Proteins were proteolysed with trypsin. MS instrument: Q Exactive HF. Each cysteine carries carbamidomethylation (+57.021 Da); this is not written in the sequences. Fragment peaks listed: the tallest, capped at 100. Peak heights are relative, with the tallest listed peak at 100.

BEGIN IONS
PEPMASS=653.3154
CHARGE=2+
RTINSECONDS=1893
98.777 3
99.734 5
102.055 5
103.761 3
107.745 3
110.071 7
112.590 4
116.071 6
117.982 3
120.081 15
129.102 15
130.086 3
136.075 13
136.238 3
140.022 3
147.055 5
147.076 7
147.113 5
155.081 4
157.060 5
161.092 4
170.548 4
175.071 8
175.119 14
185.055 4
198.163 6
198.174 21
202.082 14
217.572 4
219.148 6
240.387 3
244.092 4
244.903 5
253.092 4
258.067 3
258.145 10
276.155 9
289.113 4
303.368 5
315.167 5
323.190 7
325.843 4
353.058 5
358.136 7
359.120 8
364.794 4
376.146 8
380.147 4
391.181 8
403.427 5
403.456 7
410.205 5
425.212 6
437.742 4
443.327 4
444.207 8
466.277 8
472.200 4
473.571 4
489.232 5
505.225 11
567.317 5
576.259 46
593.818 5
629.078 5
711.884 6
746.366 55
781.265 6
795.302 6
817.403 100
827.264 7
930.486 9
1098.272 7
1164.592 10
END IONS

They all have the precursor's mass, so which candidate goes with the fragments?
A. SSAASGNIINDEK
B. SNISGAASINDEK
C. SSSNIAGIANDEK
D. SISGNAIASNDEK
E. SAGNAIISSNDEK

Answer: C

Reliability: 99%
Ion assignments:
- 102.055: immonium E
- 129.102: y1-H2O
- 130.086: y1-NH3
- 147.076: a2
- 147.113: y1
- 157.060: b2-H2O
- 175.071: b2
- 202.082: internal SN
- 244.092: b3-H2O
- 258.145: y2-H2O
- 276.155: y2
- 289.113: internal SSN
- 315.167: internal SNI
- 358.136: b4-H2O
- 359.120: b4-NH3
- 376.146: b4
- 391.181: y3
- 472.200: b5-NH3
- 489.232: b5
- 505.225: y4
- 576.259: y5
- 746.366: y7
- 817.403: y8
- 930.486: y9